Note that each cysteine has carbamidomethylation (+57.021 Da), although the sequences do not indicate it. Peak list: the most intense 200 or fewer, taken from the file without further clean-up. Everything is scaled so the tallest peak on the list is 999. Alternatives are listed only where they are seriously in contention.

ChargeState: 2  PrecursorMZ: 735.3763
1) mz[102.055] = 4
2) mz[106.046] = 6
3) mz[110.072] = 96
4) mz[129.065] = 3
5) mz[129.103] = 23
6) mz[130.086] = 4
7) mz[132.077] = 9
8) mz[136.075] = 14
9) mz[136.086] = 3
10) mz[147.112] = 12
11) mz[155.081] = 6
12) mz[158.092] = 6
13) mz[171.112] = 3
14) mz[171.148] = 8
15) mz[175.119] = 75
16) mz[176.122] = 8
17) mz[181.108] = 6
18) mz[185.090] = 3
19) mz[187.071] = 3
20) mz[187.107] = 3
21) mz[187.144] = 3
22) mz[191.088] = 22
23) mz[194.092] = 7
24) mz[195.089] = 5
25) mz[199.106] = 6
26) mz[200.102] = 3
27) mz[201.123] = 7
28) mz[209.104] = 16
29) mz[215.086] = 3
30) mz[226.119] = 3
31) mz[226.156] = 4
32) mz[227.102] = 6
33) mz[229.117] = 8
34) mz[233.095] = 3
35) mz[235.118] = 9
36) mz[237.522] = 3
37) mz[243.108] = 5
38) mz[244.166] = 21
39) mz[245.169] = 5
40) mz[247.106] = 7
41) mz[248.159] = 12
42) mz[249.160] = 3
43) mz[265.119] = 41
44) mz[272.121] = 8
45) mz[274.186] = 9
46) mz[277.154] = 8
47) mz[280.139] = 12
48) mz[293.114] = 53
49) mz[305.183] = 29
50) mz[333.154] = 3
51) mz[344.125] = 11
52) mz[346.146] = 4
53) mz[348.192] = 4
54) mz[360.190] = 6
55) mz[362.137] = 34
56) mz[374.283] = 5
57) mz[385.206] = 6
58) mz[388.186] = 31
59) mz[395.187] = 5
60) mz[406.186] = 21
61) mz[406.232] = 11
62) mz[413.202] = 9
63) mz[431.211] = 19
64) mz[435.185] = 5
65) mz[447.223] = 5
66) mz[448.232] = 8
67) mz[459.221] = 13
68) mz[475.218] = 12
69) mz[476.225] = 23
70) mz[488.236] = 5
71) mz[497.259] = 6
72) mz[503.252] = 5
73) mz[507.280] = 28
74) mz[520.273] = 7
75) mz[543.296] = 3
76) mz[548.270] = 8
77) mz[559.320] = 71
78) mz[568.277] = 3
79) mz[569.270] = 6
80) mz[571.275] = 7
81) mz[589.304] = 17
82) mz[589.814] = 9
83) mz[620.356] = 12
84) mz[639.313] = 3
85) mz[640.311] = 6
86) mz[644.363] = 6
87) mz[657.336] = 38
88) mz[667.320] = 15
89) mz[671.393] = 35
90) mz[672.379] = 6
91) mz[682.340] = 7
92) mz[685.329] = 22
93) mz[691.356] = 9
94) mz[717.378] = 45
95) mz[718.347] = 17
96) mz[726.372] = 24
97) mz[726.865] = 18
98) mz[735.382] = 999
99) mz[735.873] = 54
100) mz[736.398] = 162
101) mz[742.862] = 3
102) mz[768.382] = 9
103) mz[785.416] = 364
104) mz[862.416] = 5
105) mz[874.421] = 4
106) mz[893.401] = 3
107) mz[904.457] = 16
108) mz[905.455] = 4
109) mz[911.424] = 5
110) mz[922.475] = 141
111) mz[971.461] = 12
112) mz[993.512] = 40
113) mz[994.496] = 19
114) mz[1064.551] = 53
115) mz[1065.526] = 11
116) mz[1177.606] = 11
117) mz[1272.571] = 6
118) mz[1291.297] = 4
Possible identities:
#1 EYLAAHPEPTSVR 0.99
Elemental formula: C65H100N18O21
Calculated monoisotopic mass: 1468.7310 Da
Error: +4.8 ppm
Residues whose order the peaks leave open: E1-Y2, P7-E8, P9-S11
Peak assignments:
- a1, 102.055
- imm H, 110.072
- imm Y, 136.075
- y1-NH3, 158.092
- int PT-CO, 171.112
- y1, 175.119
- y1 isotope, 176.122
- int AH-CO, 181.108
- int SV, 187.107
- int PT, 199.106
- int AH, 209.104
- int PE, 227.102
- int HP, 235.118
- int YL-CO, 249.160
- a2, 265.119
- y2, 274.186
- int YL, 277.154
- int AAH, 280.139
- b2, 293.114
- int YLA, 348.192
- int PTSV, 385.206
- b3-H2O, 388.186
- b4-H2O, 459.221
- y9 2+, 497.259
- a5, 520.273
- b5, 548.270
- y5, 559.320
- b12-H2O 2+, 639.313
- a6, 657.336
- b6-H2O, 667.320
- b6, 685.329
- precursor-H2O 2+, 726.372
- y7-NH3, 768.382
- y7, 785.416
- y8-H2O, 904.457
- y8-H2O isotope, 905.455
- b8, 911.424
- y8, 922.475
- y9, 993.512
- y10, 1064.551

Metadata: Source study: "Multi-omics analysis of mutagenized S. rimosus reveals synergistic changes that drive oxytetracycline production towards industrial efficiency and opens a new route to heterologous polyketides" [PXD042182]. Sampled organism(s): Streptomyces rimosus subsp. rimosus. Recorded for this sample: material: cells. The protein sample was treated with trypsin for digestion. Data were collected on Q Exactive HF. The software merged each recognised isotope cluster into one peak at charge 1.